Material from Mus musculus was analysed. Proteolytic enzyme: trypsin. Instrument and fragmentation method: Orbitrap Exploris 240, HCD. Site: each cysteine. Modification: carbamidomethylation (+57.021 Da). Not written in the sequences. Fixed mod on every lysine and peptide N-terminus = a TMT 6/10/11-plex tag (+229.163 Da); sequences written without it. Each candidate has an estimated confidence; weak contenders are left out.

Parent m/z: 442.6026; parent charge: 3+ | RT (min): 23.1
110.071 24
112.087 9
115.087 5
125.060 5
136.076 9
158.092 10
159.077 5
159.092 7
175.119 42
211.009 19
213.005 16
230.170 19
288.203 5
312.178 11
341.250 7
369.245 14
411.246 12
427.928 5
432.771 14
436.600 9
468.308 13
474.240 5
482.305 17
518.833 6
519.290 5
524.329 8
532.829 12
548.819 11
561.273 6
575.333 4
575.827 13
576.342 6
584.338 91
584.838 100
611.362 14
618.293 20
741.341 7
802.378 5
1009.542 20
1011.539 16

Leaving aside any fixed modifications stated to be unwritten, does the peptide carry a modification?
Negative.

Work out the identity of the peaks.
175.119 → y1
519.290 → y5
432.771 → b4++
482.305 → b5++
532.829 → b6++
576.342 → b7++
158.092 → y1-NH3
436.600 → precursor-H2O+++
112.087 → imm R-NH3
136.076 → imm Y
230.170 → tag ion

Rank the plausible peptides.
GYKGVTSR - high

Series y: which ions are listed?
y1 and y5.